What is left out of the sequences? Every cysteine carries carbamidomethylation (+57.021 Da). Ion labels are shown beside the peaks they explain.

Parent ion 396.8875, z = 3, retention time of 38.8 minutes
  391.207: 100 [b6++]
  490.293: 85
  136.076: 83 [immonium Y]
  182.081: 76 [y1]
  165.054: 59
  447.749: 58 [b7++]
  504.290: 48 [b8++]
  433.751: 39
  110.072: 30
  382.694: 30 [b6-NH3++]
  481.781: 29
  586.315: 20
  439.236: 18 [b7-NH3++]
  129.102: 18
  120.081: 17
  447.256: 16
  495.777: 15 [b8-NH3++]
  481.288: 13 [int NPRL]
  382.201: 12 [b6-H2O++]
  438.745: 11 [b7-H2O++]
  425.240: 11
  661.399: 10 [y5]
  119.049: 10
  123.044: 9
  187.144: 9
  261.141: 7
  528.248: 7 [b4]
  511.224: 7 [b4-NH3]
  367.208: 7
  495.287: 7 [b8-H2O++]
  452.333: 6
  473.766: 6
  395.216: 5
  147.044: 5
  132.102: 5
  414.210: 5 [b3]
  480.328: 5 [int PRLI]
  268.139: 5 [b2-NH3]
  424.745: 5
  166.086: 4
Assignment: QRENPRLIY (99%)
Modifications: none
Chemical formula: C52H85N17O15
Error: -0.4 ppm
Cleavages seen: 5 of 8
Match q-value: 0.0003
Protein's organism: Homo sapiens
Observed mass: 1187.641 Da

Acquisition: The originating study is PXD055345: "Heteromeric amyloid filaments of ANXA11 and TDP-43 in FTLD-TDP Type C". The sample is from Homo sapiens. Sarkosyl-insoluble filaments were extracted from cortex of individuals with FTLD-TDP Type C and analysed by chymotryptic peptide mass spectrometry. The aim was to identify the proteins that make up the filaments, including ANXA11 together with TDP-43. Runs are STAGE-tip peptide fractions from two individuals. The sample: material: prefrontal cortex, sarkosyl-insoluble filament extract; clinical group: FTLD-TDP type C; extract: sarkosyl-insoluble, chymotrypsin digest; fraction: 3. Protease used: chymotrypsin. The measurements used Q Exactive Plus as the mass spectrometer and HCD for fragmentation.